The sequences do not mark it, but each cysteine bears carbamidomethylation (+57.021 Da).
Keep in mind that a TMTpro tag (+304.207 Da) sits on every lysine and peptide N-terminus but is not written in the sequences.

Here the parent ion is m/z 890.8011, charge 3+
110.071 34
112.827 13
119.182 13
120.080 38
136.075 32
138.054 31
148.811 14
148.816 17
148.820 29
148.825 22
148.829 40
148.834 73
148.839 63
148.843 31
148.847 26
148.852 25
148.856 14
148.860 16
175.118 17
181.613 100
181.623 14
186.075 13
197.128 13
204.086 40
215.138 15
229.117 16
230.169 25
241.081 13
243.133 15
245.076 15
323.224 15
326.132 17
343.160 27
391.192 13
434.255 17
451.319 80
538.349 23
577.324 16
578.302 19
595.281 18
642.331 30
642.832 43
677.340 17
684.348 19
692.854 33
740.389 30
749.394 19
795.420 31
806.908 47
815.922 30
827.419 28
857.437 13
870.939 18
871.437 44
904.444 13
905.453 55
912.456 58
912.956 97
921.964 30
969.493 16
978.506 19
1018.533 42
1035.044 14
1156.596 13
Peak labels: immonium H (110.071), y(2)-NH3 (229.117), y(3)-NH3 (343.160), b(1) (434.255), b(7)++ (578.302), b(8)++ (642.331), b(8)++ 13C (642.832), b(3) (677.340), b(9)-NH3++ (684.348), b(9)++ (692.854), b(10)-H2O++ (740.389), b(10)++ (749.394), b(11)++ (806.908), b(12)++ (871.437), b(5) (905.453), b(13)-H2O++ (912.956), b(13)++ (921.964), b(14)-H2O++ (969.493), b(14)++ (978.506), b(6) (1018.533), b(15)++ (1035.044)
Candidate peptides:
1) EENVEIHQTLDQ[+0.9840]TLLELNNL (85%)
2) EENVEIHQTLDQTLLELNNL via the M+1 peak (5%)
The 1 Da shift has two readings: isotope or deamidation.
Mods: deamidation on Q12; Calculated monoisotopic mass: 2669.3720 Da; Precursor mass error: +3.5 ppm; Matched intensity: 37%; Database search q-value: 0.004; Precursor neutral mass: 2669.381 Da; Order not shown by the fragments: E2-N3, V4-E5, E16-L20

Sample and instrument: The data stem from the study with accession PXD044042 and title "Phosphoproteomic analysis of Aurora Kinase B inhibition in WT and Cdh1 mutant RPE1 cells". The material is from Homo sapiens. Conditions of this sample: strain: RPE1; material: cells; tmt mix: wild type and Cdh1 mutant, barasertib and untreated. Protease for the digest: trypsin. The peptide ions were fragmented by HCD; the mass spectrometer was Orbitrap Eclipse.